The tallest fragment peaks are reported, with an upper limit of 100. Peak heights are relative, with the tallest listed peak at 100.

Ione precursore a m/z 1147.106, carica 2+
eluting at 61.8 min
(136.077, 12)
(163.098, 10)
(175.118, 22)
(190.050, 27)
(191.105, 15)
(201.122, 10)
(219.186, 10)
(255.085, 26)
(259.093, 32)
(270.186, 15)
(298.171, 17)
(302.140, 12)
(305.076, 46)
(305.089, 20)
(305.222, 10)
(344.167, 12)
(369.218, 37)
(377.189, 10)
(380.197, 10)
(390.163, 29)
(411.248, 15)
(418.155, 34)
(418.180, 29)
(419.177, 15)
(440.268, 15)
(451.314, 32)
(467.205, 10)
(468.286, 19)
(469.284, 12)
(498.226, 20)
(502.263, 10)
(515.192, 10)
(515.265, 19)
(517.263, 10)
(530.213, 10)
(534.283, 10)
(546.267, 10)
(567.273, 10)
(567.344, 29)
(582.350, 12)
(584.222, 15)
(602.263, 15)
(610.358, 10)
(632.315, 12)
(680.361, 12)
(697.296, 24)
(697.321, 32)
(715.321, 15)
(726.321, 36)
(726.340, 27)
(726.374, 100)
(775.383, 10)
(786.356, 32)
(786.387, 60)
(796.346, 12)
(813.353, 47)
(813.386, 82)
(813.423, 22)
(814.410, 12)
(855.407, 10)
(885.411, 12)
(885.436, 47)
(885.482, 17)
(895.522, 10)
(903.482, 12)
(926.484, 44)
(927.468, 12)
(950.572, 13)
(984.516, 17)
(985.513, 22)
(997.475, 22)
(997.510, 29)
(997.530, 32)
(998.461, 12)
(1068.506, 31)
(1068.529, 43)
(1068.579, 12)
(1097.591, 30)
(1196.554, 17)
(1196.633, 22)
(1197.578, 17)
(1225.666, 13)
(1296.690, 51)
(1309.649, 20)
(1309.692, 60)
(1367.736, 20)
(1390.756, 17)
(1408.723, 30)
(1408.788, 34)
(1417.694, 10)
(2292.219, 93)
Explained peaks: 175.118 is y1 | 515.265 is y4 | 726.340 is y6 | 813.386 is y7 | 926.484 is y8 | 997.510 is y9 | 1068.529 is y10 | 1309.692 is y12 | 190.050 is b1 | 305.076 is b2 | 715.321 is b6 | 786.356 is b7 | 885.436 is b8 | 984.516 is b9 | 1097.591 is b10 | 1225.666 is b11 | 1296.690 is b12 | 1367.736 is b13 | 498.226 is y4-NH3 | 796.346 is y7-NH3 | 1390.756 is y13-H2O | 697.321 is b6-H2O | 390.163 is a3
Peptide candidates:
* [Acetyl]-M[Oxidation]DLPSLAVVLQAALSPNPNER - 99%
Modifications: acetylation on the N-terminus and oxidation on M1
Monoisotopic mass: 2292.1784 Da

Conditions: The sample was obtained from Arachis hypogaea. Recorded for this sample: run type: fraction series; material: shell; extract: high-pH reversed-phase peptide fraction; itraq channels: mixed treatment conditions. The proteins had been digested by trypsin. MS instrument: TripleTOF 5600.